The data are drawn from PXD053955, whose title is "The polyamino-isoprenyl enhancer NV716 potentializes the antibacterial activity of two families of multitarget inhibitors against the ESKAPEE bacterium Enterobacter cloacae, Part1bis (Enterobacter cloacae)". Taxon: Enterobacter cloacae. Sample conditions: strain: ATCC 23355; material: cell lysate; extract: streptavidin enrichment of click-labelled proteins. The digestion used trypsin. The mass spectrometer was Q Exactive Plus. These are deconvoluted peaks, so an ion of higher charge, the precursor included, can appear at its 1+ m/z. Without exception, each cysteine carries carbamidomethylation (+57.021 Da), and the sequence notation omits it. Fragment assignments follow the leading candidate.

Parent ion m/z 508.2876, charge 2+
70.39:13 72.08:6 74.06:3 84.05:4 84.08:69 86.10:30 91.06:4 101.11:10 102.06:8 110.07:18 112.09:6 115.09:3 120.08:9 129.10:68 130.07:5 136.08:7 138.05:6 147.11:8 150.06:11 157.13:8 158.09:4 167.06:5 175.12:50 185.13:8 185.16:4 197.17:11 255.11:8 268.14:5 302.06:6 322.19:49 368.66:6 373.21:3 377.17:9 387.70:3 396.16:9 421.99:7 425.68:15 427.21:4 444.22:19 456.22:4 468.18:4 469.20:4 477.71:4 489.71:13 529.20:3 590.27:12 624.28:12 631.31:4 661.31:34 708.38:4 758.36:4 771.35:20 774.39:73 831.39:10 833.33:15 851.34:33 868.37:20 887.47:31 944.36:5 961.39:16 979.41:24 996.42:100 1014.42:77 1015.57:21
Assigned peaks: 774.39 y6, 84.08 immonium K-NH3, 175.12 y1, 661.31 y5, 887.47 y7, 86.10 immonium L/I, 1015.57 precursor, 110.07 immonium H, 590.27 y4, 101.11 a1, 136.08 immonium Y, 112.09 immonium R-NH3, 158.09 y1-NH3, 427.21 y3, 387.70 y6 2+
Top hit: KLLAYHDR [99%]
Modified residues: none
Chemical formula: C46H74N14O12
Bond coverage: 6 of 7
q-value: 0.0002
Observed mass: 1014.561 Da